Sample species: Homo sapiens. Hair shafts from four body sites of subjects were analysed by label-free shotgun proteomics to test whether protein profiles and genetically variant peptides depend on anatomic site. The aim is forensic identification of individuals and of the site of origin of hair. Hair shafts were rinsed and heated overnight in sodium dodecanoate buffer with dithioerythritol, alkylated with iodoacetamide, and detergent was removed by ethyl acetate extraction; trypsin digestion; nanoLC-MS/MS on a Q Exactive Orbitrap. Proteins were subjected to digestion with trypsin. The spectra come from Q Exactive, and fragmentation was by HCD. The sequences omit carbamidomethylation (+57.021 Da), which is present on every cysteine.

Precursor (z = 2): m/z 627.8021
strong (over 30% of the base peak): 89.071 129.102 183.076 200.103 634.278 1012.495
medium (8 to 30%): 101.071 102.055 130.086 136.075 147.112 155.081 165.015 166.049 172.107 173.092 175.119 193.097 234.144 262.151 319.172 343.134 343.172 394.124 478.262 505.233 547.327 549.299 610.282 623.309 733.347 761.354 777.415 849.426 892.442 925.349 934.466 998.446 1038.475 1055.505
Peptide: AQYDDIASR[+0.9840]SK
P(correct): 90%
Could also be: none
PTMs: citrullination on R9
Monoisotopic mass: 1253.5888 Da
Precursor error: +0.7 ppm
Matched intensity: 51%
Backbone bonds with an ion: 7 of 10
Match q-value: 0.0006
Protein: Keratin, type II cuticular Hb2 (KRT82, Q9NSB4)
Species: Homo sapiens
Measured neutral mass: 1253.590 Da
Peak annotations: 101.071 immonium Q; 129.102 y1-H2O; 130.086 y1-NH3; 136.075 immonium Y; 147.112 y1; 172.107 a2; 183.076 b2-NH3; 200.103 b2; 234.144 y2; 394.124 internal YDD; 478.262 y4; 549.299 y5; 777.415 y7; 892.442 y8; 1038.475 y9-NH3; 1055.505 y9